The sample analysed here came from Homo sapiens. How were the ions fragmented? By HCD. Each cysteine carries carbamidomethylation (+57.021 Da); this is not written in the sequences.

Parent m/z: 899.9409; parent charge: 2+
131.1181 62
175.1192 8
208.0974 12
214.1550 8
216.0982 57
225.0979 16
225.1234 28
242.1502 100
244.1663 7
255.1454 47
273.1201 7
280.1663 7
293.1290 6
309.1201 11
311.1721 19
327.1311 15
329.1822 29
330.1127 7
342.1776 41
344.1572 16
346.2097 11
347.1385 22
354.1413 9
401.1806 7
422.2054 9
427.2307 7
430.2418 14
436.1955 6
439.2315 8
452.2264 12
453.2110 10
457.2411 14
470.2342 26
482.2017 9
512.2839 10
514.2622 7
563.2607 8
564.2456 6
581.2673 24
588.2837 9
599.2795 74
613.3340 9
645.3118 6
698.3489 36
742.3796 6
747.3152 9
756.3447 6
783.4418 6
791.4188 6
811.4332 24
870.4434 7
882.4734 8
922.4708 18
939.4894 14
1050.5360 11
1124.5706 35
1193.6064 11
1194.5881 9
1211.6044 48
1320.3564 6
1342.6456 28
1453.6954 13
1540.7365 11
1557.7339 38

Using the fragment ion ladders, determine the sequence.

The neutral mass calculated from the precursor m/z 899.9409 and charge 2+ is 1797.867 Da.

y series | from C-terminus | start H2O + H+ (19.018):
y2 255.1454: +236.1276 = possibly H + V
y3 342.1776: +87.0322 = S
y4 470.2342: +128.0566 = Q
y5 599.2795: +129.0453 = E
y6 698.3489: +99.0694 = V
y7 811.4332: +113.0843 = L/I
y8 939.4894: +128.0562 = Q
y10 1124.5706: +185.0812 = possibly A + N, or G + Q
y11 1211.6044: +87.0338 = S
y12 1342.6456: +131.0412 = M
y14 1557.7339: +215.0883 = possibly N + T, or Q + S
MH+ - last y ion: 241.14 = possibly L/I + Q

Reading from the N-terminal end, the b series starts at a proton (1.007):
b2 242.1502: +241.1429 = possibly L/I + Q
b3 329.1822: +87.0320 = S
b4 457.2411: +128.0589 = Q
b5 588.2837: +131.0426 = M

These steps get as far as [gap 241.1429]SQMS[gap 185.0812]QLVEQS[gap 236.1276], leaving the gaps open. Any L could be I.

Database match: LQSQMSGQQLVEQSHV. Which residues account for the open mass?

241.1429 Da is LQ, whose residues add up to 241.143.
185.0812 Da is GQ, whose residues add up to 185.080.
236.1276 Da is HV, whose residues add up to 236.127.
The whole peptide comes to 1797.868 Da, against 1797.867 measured.

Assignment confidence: confident
Fragment ions: [(214.1550, "a2"), (216.0982, "int(QS)"), (225.0979, "int(SH)"), (225.1234, "b2-NH3"), (242.1502, "b2"), (255.1454, "y2"), (273.1201, "int(SGQ)"), (311.1721, "b3-H2O"), (329.1822, "b3"), (342.1776, "y3"), (344.1572, "int(QSQ)"), (347.1385, "int(SQM)"), (401.1806, "int(SGQQ)"), (427.2307, "int(GQQL)"), (439.2315, "b4-H2O"), (452.2264, "y4-H2O"), (453.2110, "y4-NH3"), (457.2411, "b4"), (470.2342, "y4"), (482.2017, "int(EQSH)"), (581.2673, "y5-H2O"), (588.2837, "b5"), (599.2795, "y5"), (698.3489, "y6"), (811.4332, "y7"), (922.4708, "y8-NH3"), (939.4894, "y8"), (1124.5706, "y10"), (1211.6044, "y11"), (1342.6456, "y12"), (1557.7339, "y14")]